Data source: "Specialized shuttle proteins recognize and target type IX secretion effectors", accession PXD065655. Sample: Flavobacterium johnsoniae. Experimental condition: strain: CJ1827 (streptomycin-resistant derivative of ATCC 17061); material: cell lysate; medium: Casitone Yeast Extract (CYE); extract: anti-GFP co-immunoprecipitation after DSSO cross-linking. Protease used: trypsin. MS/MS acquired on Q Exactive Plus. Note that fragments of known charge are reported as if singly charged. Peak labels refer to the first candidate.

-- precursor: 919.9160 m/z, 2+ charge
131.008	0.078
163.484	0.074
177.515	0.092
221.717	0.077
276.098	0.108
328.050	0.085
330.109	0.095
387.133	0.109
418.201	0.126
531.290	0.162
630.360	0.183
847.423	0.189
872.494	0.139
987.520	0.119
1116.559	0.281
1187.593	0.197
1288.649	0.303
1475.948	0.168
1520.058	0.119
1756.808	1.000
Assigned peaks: 276.098 = b2; 330.109 = b3-NH3; 387.133 = b4-NH3; 418.201 = y3; 531.290 = y4; 630.360 = y5; 872.494 = y7; 987.520 = y8; 1116.559 = y9; 1187.593 = y10; 1288.649 = y11
Possible identities:
  QM[+15.9949]AGM[+15.9949]TAEDLEVLNER [99%]
Mods: oxidation on M2 and oxidation on M5 | Molecular formula: C73H123N21O30S2 | Theoretical neutral mass: 1837.8186 Da | Error: -0.6 ppm | Bond coverage: 9 of 15 | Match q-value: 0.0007 | Organism: Flavobacterium johnsoniae | Precursor neutral mass: 1837.817 Da